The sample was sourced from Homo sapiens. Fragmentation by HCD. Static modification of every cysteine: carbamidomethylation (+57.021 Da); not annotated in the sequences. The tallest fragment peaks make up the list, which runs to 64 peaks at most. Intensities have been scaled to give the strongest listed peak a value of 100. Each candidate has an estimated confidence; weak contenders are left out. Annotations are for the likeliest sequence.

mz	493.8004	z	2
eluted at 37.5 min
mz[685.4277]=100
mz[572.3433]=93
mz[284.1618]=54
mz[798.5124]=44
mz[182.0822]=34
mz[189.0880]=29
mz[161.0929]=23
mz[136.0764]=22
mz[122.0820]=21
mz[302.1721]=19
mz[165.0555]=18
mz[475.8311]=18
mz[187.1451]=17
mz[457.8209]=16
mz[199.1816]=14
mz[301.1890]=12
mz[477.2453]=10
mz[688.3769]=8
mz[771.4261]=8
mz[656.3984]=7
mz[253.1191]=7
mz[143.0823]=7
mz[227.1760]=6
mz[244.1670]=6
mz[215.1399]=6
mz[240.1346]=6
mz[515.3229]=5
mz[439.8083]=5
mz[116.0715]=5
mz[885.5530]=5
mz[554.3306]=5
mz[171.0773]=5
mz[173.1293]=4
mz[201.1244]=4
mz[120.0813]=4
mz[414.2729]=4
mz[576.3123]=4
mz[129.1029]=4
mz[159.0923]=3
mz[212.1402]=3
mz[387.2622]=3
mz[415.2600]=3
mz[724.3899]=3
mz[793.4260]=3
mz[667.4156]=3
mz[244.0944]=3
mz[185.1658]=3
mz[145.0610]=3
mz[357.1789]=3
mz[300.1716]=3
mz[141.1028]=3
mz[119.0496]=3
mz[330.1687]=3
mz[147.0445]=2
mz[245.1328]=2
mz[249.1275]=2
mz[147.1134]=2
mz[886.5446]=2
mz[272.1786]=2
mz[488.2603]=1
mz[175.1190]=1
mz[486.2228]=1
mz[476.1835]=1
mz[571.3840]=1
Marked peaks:
572.3433: y5+
685.4277: y6+
798.5124: y7+
885.5530: y8+
189.0880: b2+
302.1721: b3+
415.2600: b4+
171.0773: b2-H2O+
284.1618: b3-H2O+
161.0929: a2+
387.2622: a4+
173.1293: int. SL-CO
199.1816: int. LL-CO
201.1244: int. SL
227.1760: int. LL
Peptide: TSLLNRLLG
Estimated probability: 0.80
Runners-up: none